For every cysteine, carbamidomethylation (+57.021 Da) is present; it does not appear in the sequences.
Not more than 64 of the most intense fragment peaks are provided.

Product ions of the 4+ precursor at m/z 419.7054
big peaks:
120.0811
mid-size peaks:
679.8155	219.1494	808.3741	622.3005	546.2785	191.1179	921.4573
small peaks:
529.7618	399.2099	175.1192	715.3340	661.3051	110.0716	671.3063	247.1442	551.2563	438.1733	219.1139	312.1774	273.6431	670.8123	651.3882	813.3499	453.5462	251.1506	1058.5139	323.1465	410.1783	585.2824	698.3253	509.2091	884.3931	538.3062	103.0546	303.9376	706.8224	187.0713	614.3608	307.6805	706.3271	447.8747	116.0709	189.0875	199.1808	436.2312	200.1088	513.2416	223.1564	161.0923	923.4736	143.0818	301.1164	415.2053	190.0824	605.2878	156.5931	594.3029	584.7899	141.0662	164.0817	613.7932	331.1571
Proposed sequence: VFAN(+0.98)GQHLFDFSHR
Reliability: 99%
Runners-up: none found
Formula: C77H106N22O21; Theoretical neutral mass: 1674.7903 Da; Precursor mass error: +1.3 ppm; Bond coverage: 11 of 13; Protein: Galectin-4 (Lgals4, Q8K419); Observed mass: 1674.792 Da; Order taken from the database: V1-F2, G5-Q6
Identified fragments:
imm. F: 120.0811
y11++: 679.8155
a2+: 219.1494
y6+: 808.3741
y10++: 622.3005
y4+: 546.2785
int(FA-CO): 191.1179
y7+: 921.4573
y8++: 529.7618
y3+: 399.2099
y1+: 175.1192
y12++: 715.3340
y5+: 661.3051
imm. H: 110.0716
y11-NH3++: 671.3063
b2+: 247.1442
int(N(+0.98)GQH): 438.1733
int(FA): 219.1139
y2+: 312.1774
y4++: 273.6431
y11-H2O++: 670.8123
y11+++: 453.5462
int(HL): 251.1506
y8+: 1058.5139
int(GQH): 323.1465
y9-NH3++: 585.2824
y12-NH3++: 706.8224
int(AN(+0.98)): 187.0713
y12-H2O++: 706.3271
int(GQHL): 436.2312
y3++: 200.1088
int(HL-CO): 223.1564
int(N(+0.98)GQ): 301.1164
y10+++: 415.2053
y2++: 156.5931
y9-H2O++: 584.7899
y10-NH3++: 613.7932
y5++: 331.1571

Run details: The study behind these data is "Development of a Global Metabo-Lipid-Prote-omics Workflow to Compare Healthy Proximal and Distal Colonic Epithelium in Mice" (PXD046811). Organism(s): Mus musculus. Conditions of this sample: genotype: wild type; health: healthy. Proteolytic enzyme: trypsin. Spectra were acquired by HCD fragmentation; the instrument was Q Exactive HF-X.